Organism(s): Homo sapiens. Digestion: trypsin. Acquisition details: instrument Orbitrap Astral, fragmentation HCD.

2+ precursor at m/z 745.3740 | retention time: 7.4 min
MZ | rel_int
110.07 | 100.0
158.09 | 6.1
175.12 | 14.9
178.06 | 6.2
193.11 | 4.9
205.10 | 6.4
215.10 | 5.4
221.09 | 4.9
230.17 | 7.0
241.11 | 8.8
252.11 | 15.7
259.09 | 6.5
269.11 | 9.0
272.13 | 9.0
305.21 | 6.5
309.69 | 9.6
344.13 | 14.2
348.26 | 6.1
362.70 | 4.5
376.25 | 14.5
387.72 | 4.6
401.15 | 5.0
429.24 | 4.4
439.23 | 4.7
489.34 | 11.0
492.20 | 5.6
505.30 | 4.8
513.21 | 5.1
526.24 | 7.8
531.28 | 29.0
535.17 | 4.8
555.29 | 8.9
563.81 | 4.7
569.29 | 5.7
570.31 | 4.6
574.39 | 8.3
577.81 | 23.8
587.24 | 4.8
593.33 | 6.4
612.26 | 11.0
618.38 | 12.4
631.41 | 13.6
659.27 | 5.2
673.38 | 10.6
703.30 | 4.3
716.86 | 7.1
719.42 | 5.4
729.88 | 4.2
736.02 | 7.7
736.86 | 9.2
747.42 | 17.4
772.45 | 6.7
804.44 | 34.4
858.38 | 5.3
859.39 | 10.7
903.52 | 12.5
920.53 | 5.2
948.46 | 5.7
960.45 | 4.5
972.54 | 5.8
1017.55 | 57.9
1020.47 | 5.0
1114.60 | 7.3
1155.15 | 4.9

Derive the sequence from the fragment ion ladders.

Neutral mass 1488.733 Da (precursor m/z 745.3740, 2+).

b ladder (N-terminus first), start = proton (1.007):
b1 376.25: +375.24 = A with the terminal +304.21
b2 489.34: +113.09 = L/I
b3 618.38: +129.04 = E
b4 747.42: +129.04 = E
b5 804.44: +57.02 = G
b6 903.52: +99.08 = V
b7 1017.55: +114.03 = N
Gap from the last b ion to MH+ - H2O: 454.18 = residues left unassigned

So far the sequence reads (tmtpro)-ALEEGVN(454.18 Da), with masses in place of the unread parts. I and L are not distinguished.

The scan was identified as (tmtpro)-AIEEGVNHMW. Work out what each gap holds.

454.18: HMW, 454.179 by calculation
The whole peptide comes to 1488.736 Da, against 1488.733 measured.

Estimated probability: 99%
Assignments: imm. H = 110.07, b7 = 1017.55, b5 = 804.44, b8++ = 577.81, b4 = 747.42, NH internal = 252.11, b1 = 376.25, b6 = 903.52, b3 = 618.38, b2 = 489.34, precursor-NH3++ = 736.86, HM internal = 269.11, HM-CO internal = 241.11, EE internal = 259.09, tag ion = 305.21, y1 = 205.10, a1 = 348.26, b8-NH3++ = 569.29, y8-H2O++ = 492.20, y4 = 587.24